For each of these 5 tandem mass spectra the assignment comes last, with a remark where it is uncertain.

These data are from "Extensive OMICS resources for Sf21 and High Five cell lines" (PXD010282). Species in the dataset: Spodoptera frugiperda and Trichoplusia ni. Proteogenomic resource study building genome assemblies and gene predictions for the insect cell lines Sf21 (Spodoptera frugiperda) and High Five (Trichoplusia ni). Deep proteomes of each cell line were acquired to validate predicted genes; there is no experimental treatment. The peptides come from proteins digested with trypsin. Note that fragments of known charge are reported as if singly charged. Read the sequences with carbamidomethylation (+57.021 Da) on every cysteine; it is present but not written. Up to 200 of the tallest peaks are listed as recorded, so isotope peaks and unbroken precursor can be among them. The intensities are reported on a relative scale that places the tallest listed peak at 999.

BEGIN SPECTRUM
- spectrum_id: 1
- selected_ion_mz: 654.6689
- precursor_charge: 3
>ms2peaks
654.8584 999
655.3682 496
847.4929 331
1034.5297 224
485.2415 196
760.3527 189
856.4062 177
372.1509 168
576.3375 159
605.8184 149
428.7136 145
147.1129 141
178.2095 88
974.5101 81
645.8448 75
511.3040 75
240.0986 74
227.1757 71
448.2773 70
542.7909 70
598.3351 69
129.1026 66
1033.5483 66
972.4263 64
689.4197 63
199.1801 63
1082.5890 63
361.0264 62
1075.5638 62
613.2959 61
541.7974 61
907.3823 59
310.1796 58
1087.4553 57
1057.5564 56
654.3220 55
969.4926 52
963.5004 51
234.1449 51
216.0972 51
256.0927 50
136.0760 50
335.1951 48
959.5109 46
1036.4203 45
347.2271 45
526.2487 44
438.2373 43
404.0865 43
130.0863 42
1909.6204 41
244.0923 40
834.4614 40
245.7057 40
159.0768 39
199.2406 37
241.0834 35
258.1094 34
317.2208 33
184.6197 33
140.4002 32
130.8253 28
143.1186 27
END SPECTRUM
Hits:
1) NEQLLEEQEGTIQTVTK via the M+2 peak (99%)
Fragment ions: 147.11 (y(1)) | 347.23 (y(3)) | 448.28 (y(4)) | 576.34 (y(5)) | 689.42 (y(6)) | 847.49 (y(8)) | 244.09 (b(2)) | 372.15 (b(3)) | 485.24 (b(4)) | 856.41 (b(7)) | 129.10 (y(1)-H2O) | 130.09 (y(1)-NH3) | 959.51 (y(9)-NH3) | 216.10 (a(2))

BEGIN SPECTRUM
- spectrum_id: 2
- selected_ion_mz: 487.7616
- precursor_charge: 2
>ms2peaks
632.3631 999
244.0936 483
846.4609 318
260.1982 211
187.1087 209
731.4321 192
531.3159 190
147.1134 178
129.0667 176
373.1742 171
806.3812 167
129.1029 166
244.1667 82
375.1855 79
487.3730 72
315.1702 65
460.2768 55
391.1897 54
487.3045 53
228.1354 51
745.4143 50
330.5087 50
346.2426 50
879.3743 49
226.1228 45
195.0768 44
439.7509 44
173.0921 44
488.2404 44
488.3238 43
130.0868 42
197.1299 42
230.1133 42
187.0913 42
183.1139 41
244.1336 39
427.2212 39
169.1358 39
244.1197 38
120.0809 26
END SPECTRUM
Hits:
1) GADVTAAEIK (99%)
Fragment ions: 147.11 (y(1)) | 260.20 (y(2)) | 460.28 (y(4)) | 531.32 (y(5)) | 632.36 (y(6)) | 731.43 (y(7)) | 846.46 (y(8)) | 129.07 (b(2)) | 244.09 (b(3)) | 129.10 (y(1)-H2O) | 130.09 (y(1)-NH3) | 173.09 (internal TA) | 373.17 (internal TAAE)

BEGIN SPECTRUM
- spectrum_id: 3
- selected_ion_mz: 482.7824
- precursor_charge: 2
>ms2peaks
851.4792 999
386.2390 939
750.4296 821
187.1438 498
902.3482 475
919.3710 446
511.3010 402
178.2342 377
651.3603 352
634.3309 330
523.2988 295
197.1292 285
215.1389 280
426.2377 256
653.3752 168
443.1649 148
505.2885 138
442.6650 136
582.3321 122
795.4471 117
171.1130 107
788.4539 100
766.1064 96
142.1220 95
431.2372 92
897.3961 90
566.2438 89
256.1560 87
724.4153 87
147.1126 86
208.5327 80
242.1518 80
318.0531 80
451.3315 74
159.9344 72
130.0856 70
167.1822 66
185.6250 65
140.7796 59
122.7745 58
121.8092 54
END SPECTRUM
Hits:
1) ITVQHPAAK (99%)
Fragment ions: 147.11 (y(1)) | 386.24 (y(4)) | 523.30 (y(5)) | 651.36 (y(6)) | 750.43 (y(7)) | 851.48 (y(8)) | 426.24 (y(8)(2+)) | 215.14 (b(2)) | 130.09 (y(1)-NH3) | 634.33 (y(6)-NH3) | 197.13 (b(2)-H2O) | 187.14 (a(2))

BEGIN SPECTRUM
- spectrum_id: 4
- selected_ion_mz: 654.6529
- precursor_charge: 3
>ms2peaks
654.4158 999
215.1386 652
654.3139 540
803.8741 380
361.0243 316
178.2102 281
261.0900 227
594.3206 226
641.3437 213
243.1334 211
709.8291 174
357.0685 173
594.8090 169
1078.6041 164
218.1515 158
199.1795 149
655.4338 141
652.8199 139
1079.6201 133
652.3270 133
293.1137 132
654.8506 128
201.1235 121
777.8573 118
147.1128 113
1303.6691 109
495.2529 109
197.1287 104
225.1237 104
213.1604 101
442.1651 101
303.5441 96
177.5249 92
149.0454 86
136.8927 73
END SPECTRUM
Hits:
1) ELLSTDN(deam)ENTHIVYNAK (65%)
2) ELLSTDNEN(deam)THIVYNAK (30%)
The doubt is over which residue is modified.
Fragment ions (top candidate): 147.11 (y(1)) | 218.15 (y(2)) | 495.25 (y(4)) | 594.32 (y(5)) | 594.81 (y(10)(2+)) | 652.33 (y(11)(2+)) | 709.83 (y(12)(2+)) | 803.87 (y(14)(2+)) | 243.13 (b(2)) | 201.12 (y(2)-NH3) | 225.12 (b(2)-H2O) | 215.14 (a(2)) | 213.16 (internal IV)

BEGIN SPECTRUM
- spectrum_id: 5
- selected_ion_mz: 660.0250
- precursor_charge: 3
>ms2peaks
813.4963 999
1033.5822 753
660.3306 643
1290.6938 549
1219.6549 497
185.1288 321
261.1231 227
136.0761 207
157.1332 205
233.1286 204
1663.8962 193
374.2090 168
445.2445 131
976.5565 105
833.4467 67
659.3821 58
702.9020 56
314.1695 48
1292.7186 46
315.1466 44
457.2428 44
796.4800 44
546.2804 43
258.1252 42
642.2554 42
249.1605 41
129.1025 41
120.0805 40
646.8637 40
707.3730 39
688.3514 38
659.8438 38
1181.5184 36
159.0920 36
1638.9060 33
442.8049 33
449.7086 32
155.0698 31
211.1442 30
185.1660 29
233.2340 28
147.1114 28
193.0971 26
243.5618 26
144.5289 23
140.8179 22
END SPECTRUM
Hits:
1) IAEPYIAWGYPNLKSVR via the M+1 peak (90%)
Fragment ions: 813.50 (y(7)) | 976.56 (y(8)) | 1033.58 (y(9)) | 1219.65 (y(10)) | 1290.69 (y(11)) | 1663.90 (y(14)) | 185.13 (b(2)) | 314.17 (b(3)) | 157.13 (a(2)) | 233.13 (internal PY-CO) | 258.13 (internal AW) | 261.12 (internal PY) | 315.15 (internal AWG) | 374.21 (internal PYI) | 445.24 (internal PYIA) | 136.08 (Y immonium) | 159.09 (W immonium)